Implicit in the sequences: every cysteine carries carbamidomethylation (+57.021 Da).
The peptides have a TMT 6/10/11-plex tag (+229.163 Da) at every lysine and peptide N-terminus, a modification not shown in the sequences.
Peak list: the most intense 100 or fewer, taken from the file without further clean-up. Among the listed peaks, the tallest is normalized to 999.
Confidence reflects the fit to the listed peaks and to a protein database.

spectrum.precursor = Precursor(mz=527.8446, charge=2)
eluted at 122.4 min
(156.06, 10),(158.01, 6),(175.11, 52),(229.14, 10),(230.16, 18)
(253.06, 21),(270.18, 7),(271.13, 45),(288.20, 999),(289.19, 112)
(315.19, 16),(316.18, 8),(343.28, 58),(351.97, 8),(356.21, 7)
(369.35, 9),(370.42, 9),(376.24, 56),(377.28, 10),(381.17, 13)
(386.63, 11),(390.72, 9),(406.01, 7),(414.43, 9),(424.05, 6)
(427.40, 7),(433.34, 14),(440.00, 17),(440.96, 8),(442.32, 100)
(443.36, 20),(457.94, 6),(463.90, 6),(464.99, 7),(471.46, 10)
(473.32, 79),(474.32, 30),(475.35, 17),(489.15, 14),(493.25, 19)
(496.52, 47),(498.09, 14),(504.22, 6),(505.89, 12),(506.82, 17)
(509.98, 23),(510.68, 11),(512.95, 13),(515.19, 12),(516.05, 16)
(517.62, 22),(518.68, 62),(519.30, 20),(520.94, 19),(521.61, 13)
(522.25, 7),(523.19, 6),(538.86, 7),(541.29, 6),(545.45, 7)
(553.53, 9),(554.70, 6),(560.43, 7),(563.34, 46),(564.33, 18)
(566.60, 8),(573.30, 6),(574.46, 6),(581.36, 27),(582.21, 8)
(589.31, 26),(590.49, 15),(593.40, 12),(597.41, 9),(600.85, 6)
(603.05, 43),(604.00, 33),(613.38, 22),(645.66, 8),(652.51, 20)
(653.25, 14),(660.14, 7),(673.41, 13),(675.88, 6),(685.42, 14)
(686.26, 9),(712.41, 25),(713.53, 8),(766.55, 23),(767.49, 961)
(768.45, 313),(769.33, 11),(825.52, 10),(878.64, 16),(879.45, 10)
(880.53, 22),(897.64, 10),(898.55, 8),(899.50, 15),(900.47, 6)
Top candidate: LVPLLDR
Probability: 40%
Competing matches: LVDPILR (10%); LVDPLIR (10%)
Precursor neutral mass: 1053.675 Da
Peak annotations, taking the likeliest candidate: y1 = 175.11; b1 = 343.28; b2 = 442.32; b2 iso1 = 443.36; y5 = 613.38; b4 = 652.51; y6 = 712.41; y6 iso1 = 713.53; b6 = 880.53

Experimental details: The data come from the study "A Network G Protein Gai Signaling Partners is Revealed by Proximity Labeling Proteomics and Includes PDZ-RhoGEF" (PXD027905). Sample: Homo sapiens. The digest was prepared with trypsin. Precursors were fragmented using CID; instrument: Orbitrap Fusion. Expect fragment mass errors of up to 0.5 m/z.